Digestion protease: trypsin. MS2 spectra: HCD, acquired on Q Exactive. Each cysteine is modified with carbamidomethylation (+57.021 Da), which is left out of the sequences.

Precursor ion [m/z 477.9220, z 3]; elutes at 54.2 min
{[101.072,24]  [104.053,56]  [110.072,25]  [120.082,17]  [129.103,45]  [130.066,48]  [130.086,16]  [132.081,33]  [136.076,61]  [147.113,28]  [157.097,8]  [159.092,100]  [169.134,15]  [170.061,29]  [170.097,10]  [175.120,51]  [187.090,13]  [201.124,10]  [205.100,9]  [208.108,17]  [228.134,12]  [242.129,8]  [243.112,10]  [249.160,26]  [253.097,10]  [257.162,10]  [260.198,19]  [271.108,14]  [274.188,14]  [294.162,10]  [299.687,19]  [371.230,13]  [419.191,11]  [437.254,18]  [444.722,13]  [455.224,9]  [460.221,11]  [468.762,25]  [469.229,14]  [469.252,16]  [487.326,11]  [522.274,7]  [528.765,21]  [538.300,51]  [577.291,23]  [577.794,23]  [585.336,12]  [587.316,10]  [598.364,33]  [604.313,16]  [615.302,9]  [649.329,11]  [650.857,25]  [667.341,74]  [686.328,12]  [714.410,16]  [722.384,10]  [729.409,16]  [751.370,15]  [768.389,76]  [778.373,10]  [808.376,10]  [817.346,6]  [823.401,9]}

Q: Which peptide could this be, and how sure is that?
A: MMRPVSDQVQIK
Chance of being right: 99%

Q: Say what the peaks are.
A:
m/z 147.113: y1
m/z 260.198: y2
m/z 487.326: y4
m/z 585.336: y10²⁺
m/z 650.857: y11²⁺
m/z 419.191: b3
m/z 129.103: y1-H2O
m/z 130.086: y1-NH3
m/z 371.230: y3-NH3
m/z 598.364: y5-NH3
m/z 101.072: imm(Q)
m/z 104.053: imm(M)

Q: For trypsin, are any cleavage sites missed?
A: Zero.

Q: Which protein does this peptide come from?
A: PAT complex subunit CCDC47 (Ccdc47, Q9D024), residues 237 to 248.

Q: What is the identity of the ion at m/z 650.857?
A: mz=650.857; ion=y11²⁺; description=the last 11 residues (MRPVSDQVQIK), charge 2+

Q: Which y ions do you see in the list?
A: y1, y2, y4, y10 and y11.